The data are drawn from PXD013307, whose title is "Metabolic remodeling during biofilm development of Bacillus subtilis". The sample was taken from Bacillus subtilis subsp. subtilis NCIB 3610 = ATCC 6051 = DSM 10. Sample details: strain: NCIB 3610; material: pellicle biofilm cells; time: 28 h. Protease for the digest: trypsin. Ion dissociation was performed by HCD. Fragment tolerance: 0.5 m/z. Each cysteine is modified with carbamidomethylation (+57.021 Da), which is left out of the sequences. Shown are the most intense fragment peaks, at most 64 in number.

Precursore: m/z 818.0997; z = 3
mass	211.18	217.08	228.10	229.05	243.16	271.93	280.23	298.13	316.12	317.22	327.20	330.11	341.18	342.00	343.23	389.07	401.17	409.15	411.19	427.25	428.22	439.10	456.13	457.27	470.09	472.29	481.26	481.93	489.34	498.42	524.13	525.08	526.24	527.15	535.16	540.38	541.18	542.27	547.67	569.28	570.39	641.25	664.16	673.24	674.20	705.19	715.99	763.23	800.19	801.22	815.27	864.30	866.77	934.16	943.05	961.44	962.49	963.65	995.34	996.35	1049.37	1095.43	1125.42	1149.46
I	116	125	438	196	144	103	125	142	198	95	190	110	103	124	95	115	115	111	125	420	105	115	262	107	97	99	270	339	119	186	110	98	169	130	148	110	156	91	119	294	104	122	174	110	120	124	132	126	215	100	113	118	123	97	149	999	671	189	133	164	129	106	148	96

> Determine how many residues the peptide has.
The peptide has 22 residues.

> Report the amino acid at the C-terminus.
Lysine, K.

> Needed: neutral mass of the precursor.
Taking the proton mass 1.00728 off the m/z and then multiplying by 3 gives 2451.277 Da.

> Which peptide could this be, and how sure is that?
LNVELPLSEVFSYPTVESMAVK, almost certain, 99%

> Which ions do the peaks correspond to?
228.10 = b2 | 327.20 = b3 | 439.10 = b4-NH3 | 456.13 = b4 | 457.27 = b4 isotope | 481.26 = y9++ | 535.16 = y5 | 569.28 = b5 | 570.39 = b5 isotope | 664.16 = y6 | 763.23 = y7 | 864.30 = y8 | 961.44 = y9 | 962.49 = y9 isotope

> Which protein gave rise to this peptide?
Plipastatin synthase subunit B (ppsB, P39846), residues 1014 to 1035.

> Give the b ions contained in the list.
b2, b3, b4 and b5.